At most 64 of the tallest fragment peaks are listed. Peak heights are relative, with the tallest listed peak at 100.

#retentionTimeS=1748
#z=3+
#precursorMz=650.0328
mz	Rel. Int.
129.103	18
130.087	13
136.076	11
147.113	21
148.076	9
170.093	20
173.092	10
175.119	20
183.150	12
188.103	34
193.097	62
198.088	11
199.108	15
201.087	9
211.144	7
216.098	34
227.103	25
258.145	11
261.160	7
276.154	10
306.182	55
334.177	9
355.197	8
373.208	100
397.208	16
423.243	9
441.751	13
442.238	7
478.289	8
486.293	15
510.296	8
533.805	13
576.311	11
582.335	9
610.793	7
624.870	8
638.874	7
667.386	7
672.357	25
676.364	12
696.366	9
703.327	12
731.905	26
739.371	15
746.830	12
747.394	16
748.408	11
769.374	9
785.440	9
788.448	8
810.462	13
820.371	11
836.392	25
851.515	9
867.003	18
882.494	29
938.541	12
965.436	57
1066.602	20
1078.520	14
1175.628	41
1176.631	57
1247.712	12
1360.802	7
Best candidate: [+57.0215]-SALKRPVEQPLGEIPEK (uncertain, 60%)
Precursor neutral mass: 1947.077 Da
Fragment assignments: 147.11 is y1; 276.15 is y2; 373.21 is y3; 486.29 is y4; 672.36 is y6; 785.44 is y7; 882.49 is y8; 441.75 is y8 2+; 810.46 is y14 2+; 867.00 is y15 2+; 216.10 is b2; 938.54 is b8; 1066.60 is b9; 533.81 is b9 2+; 582.34 is b10 2+; 638.87 is b11 2+; 667.39 is b12 2+; 731.91 is b13 2+; 788.45 is b14 2+; 129.10 is y1-H2O; 130.09 is y1-NH3; 258.15 is y2-H2O; 355.20 is y3-H2O; 198.09 is b2-H2O; 188.10 is a2; 183.15 is internal-PL-CO; 199.11 is internal-PE-CO; 211.14 is internal-PL; 227.10 is internal-PE; 397.21 is internal-PLGE; 510.30 is internal-PLGEI

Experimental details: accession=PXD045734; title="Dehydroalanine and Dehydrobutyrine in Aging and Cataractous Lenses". Derived from Homo sapiens. Sample details: material: lens fiber cells; extract: urea-insoluble fraction. The digest was prepared with trypsin. Measured on Q Exactive (HCD).